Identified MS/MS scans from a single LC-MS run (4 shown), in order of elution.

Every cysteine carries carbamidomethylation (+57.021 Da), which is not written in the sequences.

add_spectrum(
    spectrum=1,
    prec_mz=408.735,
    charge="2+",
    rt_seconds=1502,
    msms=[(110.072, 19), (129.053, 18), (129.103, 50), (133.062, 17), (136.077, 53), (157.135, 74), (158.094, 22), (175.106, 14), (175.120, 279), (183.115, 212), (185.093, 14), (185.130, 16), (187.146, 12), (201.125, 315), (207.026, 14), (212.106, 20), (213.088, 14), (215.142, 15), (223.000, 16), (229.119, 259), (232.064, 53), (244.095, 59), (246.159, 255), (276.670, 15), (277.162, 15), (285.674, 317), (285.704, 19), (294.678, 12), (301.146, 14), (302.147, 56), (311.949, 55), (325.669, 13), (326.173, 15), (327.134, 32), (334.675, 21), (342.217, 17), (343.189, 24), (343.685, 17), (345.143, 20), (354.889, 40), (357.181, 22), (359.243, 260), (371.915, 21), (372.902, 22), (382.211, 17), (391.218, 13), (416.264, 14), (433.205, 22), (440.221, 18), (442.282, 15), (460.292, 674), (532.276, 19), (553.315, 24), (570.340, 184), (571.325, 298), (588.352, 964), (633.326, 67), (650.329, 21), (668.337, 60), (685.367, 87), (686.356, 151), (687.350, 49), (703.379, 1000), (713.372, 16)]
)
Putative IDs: {"LDQTIAR": "confident, 99%"}
Elemental formula: C34H61N11O12 | Matched intensity: 82% | Protein match: SWI/SNF-related matrix-associated actin-dependent regulator of chromatin subfamily D member 2 (SMARCD2, Q92925) | Organism: Homo sapiens
Ions assigned:
mz,ion
157.135,int(IA-CO)
158.094,y1-NH3
175.120,y1
185.130,int(IA)
187.146,int(TI-CO)
201.125,a2
215.142,int(TI)
229.119,b2
244.095,int(DQ)
246.159,y2
285.674,y5-H2O++
294.678,y5++
327.134,int(DQT-H2O)
342.217,y3-NH3
343.189,y6-H2O++
345.143,int(DQT)
357.181,b3
359.243,y3
440.221,b4-H2O
442.282,y4-H2O
460.292,y4
570.340,y5-H2O
571.325,y5-NH3
588.352,y5
685.367,y6-H2O
686.356,y6-NH3
703.379,y6

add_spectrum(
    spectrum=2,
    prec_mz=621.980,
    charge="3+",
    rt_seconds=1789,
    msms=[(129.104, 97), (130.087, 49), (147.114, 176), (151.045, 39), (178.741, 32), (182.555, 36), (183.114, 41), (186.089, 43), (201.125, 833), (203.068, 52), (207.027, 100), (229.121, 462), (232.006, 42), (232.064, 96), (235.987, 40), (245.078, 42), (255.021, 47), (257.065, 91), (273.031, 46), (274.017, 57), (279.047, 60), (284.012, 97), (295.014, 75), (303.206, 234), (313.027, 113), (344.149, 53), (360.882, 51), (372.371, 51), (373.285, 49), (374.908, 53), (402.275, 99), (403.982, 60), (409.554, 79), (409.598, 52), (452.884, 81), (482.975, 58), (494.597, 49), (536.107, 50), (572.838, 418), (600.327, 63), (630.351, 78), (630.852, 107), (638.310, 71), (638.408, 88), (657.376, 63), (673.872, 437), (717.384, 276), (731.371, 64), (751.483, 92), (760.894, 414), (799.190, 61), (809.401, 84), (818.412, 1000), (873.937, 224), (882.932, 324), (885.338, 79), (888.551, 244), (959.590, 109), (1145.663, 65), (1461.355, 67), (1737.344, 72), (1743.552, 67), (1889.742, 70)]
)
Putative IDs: {"VEDSSSN(deam)GQAHIHVVGVK": "fairly confident, 95%"}
Elemental formula: C78H126N24O29 | Matched intensity: 72% | Protein match: AT-rich interactive domain-containing protein 2 (ARID2, Q68CP9) | Organism: Homo sapiens
Ions assigned:
mz,ion
129.104,y1-H2O
130.087,y1-NH3
147.114,y1
186.089,int(GQ)
201.125,a2
203.068,int(DS)
229.121,b2
245.078,int(ED)
303.206,y3
344.149,b3
402.275,y4
572.838,y11++
630.351,y12++
630.852,y12++ M+1
638.408,y6
673.872,y13++
717.384,y14++
751.483,y7
760.894,y15++
809.401,y16-H2O++
818.412,y16++
873.937,y17-H2O++
882.932,y17++
888.551,y8
959.590,y9

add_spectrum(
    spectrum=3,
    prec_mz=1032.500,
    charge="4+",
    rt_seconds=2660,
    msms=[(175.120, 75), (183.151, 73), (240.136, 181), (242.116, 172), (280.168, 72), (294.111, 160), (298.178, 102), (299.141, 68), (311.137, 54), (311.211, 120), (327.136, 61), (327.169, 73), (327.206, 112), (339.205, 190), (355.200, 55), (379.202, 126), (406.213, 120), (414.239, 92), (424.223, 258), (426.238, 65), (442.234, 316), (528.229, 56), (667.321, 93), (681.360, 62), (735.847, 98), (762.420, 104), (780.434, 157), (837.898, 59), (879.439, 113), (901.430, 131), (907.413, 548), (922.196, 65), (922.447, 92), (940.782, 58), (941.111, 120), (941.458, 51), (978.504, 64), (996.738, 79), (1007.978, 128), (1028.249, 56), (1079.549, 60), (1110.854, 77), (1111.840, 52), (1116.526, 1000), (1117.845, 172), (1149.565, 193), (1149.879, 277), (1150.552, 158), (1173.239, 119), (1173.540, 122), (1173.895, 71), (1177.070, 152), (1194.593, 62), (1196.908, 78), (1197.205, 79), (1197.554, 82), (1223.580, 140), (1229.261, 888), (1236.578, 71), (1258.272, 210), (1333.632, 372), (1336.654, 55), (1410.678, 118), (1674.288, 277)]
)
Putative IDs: {"SGPLSPAAVPGNQMPPRPPSGQSDSIMHPSMNQSSIAQDR": "fairly confident, 90%"}
Elemental formula: C171H276N54O59S3 | Matched intensity: 60% | Protein match: AT-rich interactive domain-containing protein 1A (ARID1A, O14497) | Organism: Homo sapiens
Ions assigned:
mz,ion
175.120,y1
240.136,int(PAA)
242.116,b3
280.168,int(PLS-H2O)
298.178,int(PLS)
327.169,int(SPAA)
327.206,a4
339.205,int(PAAV)
355.200,b4
414.239,a5
424.223,b5-H2O
442.234,b5
528.229,int(PGNQM)
667.321,y12++
681.360,b8
735.847,y13++
762.420,b9-H2O
780.434,b9
901.430,y16++
940.782,y26+++
941.111,y26+++ M+1
1028.249,parent-NH3++++
1116.526,y31+++
1173.239,y33+++
1196.908,y34+++
1229.261,y35+++
1236.578,y11
1258.272,y36+++
1333.632,y12
1410.678,y26++
1674.288,y31++

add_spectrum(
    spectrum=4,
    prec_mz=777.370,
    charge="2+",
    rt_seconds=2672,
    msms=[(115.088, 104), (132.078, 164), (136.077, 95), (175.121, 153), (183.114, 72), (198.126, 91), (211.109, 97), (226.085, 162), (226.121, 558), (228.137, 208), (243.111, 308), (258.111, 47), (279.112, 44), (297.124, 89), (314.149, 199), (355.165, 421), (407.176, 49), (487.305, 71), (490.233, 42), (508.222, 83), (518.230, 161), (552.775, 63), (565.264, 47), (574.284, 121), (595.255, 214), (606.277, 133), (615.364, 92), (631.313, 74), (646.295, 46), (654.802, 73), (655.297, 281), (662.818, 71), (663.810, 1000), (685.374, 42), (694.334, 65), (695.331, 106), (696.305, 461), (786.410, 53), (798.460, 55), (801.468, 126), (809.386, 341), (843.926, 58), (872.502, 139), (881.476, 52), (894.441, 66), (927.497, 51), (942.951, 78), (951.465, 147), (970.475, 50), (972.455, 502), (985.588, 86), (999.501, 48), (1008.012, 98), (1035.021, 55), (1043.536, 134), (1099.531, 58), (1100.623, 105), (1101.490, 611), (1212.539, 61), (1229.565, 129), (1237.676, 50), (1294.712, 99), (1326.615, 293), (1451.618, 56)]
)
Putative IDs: {"LNPQ(deam)EYLTSTACR": "fairly confident, 90%"}
Elemental formula: C65H104N18O24S | Matched intensity: 26%
Ions assigned:
mz,ion
136.077,immonium Y
175.121,y1
211.109,b2-NH3
228.137,b2
565.264,b5-H2O
606.277,y10-H2O++
654.802,y11-H2O++
655.297,y11-NH3++
663.810,y11++
1212.539,y10-NH3
1229.565,y10
1326.615,y11

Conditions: Material from Homo sapiens was analysed. Peptides were generated by digestion with trypsin. Fragmentation | HCD.